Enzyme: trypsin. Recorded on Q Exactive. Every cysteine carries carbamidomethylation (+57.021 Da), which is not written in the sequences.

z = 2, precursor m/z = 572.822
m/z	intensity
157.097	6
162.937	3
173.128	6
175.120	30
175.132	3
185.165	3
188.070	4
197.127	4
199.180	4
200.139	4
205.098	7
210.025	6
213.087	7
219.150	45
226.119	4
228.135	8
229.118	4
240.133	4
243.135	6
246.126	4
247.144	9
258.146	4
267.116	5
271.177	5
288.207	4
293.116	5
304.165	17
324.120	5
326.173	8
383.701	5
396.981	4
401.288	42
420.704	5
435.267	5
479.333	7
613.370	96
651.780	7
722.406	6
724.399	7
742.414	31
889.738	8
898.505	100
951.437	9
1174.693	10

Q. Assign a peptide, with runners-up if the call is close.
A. VFGVEPDLIR (confidence 0.99)

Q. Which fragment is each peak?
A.
- GV internal, 157.097
- y1, 175.120
- FG internal, 205.098
- PD internal, 213.087
- a2, 219.150
- VE internal, 229.118
- b2, 247.144
- y2-NH3, 271.177
- y2, 288.207
- b3, 304.165
- VEP internal, 326.173
- y3, 401.288
- y5, 613.370
- y6-H2O, 724.399
- y6, 742.414
- y8, 898.505

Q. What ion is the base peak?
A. m/z 898.505, ion y8, the last 8 residues (GVEPDLIR), charge 1+.

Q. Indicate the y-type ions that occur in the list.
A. y1, y2, y3, y5, y6 and y8.